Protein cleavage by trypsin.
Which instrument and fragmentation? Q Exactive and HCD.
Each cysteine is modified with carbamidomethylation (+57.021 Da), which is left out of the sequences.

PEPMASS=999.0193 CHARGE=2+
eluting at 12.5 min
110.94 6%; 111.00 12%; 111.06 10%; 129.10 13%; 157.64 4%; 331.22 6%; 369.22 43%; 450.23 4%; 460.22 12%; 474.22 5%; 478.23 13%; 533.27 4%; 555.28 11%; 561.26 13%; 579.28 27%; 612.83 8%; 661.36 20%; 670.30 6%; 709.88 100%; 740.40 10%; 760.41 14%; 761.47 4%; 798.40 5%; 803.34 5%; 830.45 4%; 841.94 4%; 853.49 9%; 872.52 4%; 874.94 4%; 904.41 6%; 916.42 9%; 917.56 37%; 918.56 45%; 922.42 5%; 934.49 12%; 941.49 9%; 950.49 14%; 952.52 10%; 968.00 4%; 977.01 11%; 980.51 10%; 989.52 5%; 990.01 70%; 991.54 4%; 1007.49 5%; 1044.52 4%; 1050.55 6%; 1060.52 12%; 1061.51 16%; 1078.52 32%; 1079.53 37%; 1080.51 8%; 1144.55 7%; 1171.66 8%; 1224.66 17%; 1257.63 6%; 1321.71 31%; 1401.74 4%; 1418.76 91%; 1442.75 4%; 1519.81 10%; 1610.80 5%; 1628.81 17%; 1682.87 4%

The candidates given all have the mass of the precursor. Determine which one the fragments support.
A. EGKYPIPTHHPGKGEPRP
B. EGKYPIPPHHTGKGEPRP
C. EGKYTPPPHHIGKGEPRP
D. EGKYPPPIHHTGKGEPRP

Choice C (EGKYTPPPHHIGKGEPRP).

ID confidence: secure
Fragment assignments: 369.22 [y3], 450.23 [a4], 460.22 [b4-H2O], 478.23 [b4], 561.26 [b5-H2O], 579.28 [b5], 612.83 [y11(2+)], 661.36 [y12(2+)], 709.88 [y13(2+)], 740.40 [y7], 760.41 [y14(2+)], 841.94 [y15(2+)], 853.49 [y8], 934.49 [y17(2+)], 941.49 [b17(2+)], 990.01 [p-H2O(2+)], 1007.49 [b9], 1144.55 [b10], 1224.66 [y11], 1257.63 [b11], 1321.71 [y12], 1401.74 [y13-NH3], 1418.76 [y13], 1442.75 [b13], 1519.81 [y14], 1610.80 [b15-H2O], 1628.81 [b15], 1682.87 [y15]